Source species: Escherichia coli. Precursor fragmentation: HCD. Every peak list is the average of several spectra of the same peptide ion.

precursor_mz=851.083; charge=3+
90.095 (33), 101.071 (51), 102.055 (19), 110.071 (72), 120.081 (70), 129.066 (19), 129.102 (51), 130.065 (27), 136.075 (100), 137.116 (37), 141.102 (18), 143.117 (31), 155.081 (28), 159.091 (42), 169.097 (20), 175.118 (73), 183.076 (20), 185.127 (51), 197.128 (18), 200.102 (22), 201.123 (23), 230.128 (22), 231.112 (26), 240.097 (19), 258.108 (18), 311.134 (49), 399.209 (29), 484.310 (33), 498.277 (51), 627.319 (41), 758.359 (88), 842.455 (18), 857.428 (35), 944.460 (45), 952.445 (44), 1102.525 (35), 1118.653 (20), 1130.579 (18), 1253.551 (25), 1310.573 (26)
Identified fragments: 101.071 = a1+, 102.055 = immonium E, 110.071 = immonium H, 159.091 = immonium W, 175.118 = y1+, 183.076 = b2-NH3+, 200.102 = b2+, 231.112 = VM internal, 240.097 = QE-H2O internal, 258.108 = QE internal, 311.134 = b3-NH3+, 399.209 = y3+, 498.277 = y4+, 627.319 = y5+, 758.359 = y6+, 857.428 = y7+, 944.460 = y8+, 1102.525 = y10+
Best hit: QAQQELR[+10.0083]DWNGLGTSVMEVSHR
How sure: very likely, 90%
Mods: a heavy SILAC label on R7; Monoisotopic mass: 2550.2273 Da; Bonds covered: 9 of 21; Protein: Phosphoserine aminotransferase (serC, P23721); Protein positions: 21-42; Order not shown by the fragments: Q1-A2, Q3-L12, G13-T14, S20-H21